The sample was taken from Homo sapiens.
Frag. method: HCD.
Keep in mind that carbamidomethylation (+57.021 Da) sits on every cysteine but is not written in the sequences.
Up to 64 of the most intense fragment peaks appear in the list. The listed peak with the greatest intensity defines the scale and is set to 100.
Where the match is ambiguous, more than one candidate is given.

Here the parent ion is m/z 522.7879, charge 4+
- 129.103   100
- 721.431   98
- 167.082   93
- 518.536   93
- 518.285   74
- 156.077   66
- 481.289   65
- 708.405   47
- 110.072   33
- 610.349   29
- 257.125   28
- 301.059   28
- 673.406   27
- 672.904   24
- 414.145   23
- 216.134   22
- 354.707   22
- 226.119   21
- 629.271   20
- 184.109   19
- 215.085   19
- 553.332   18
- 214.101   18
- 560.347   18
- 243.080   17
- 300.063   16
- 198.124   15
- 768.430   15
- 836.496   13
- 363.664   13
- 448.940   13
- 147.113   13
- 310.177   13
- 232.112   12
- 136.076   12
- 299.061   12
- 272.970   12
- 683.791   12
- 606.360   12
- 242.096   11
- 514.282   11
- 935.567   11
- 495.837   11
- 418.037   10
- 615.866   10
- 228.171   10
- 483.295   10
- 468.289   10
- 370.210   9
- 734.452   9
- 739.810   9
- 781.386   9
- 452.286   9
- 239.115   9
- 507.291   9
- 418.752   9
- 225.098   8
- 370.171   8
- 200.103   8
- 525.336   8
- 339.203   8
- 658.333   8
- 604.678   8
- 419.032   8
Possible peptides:
#1 QMGDSKPPQAIVKPQILTH (99%)
Theoretical neutral mass: 2087.1197 Da | Intensity explained: 66% | From protein: Polyhomeotic-like protein 1 (PHC1, P78364) | Taxon: Homo sapiens | Measured neutral mass: 2087.122 Da
Peak identities:
110.072  imm H
156.077  y1
198.124  int(PQ-CO)
200.103  int(QA)
216.134  int(SK)
226.119  int(PQ)
228.171  int(VK)
232.112  a2
239.115  y2-H2O
242.096  b2-H2O
243.080  b2-NH3
257.125  y2
339.203  int(PQI)
354.707  y6++
363.664  b7-H2O++
370.210  y3
414.145  b4-H2O
418.752  y7++
448.940  y12+++
452.286  int(PQIL)
468.289  y8++
481.289  y13+++
483.295  y4
507.291  int(PPQAI)
518.285  precursor-H2O++++
518.536  precursor-NH3++++
553.332  int(PQILT)
560.347  y10++
606.360  int(PPQAIV)
610.349  y17+++
615.866  y11-NH3++
629.271  b6-H2O
672.904  y12++
673.406  y12++ 13C
708.405  y6
721.431  y13++
836.496  y7
935.567  y8